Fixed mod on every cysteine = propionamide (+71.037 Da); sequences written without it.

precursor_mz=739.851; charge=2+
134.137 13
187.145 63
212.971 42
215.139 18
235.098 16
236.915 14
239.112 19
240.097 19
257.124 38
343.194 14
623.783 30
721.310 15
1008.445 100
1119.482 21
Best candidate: TIQQPAEQCDFK
Posterior probability: 90%
Close rivals: none
Molecular formula: C63H99N17O22S
Calculated mass: 1477.6871 Da
Explained intensity: 67%
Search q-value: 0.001
Residues whose order the peaks leave open: T1-I2, P5-K12
Fragment assignments: 1008.445 (y8), 187.145 (a2), 257.124 (internal-QQ), 623.783 (y10-H2O²⁺), 1119.482 (y9-NH3), 215.139 (b2), 343.194 (b3)

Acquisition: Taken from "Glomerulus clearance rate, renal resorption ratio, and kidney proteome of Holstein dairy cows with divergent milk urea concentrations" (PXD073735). The sample material stems from Bos taurus. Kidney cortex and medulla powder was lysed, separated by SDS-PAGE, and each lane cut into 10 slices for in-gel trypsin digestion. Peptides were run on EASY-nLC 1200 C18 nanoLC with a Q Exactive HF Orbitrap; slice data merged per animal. Sample details: strain: German Holstein; material: kidney cortex and medulla; medium: total mixed ration, 15% crude protein. The protein sample was treated with trypsin for digestion. The experiment used Q Exactive HF as its mass spectrometer.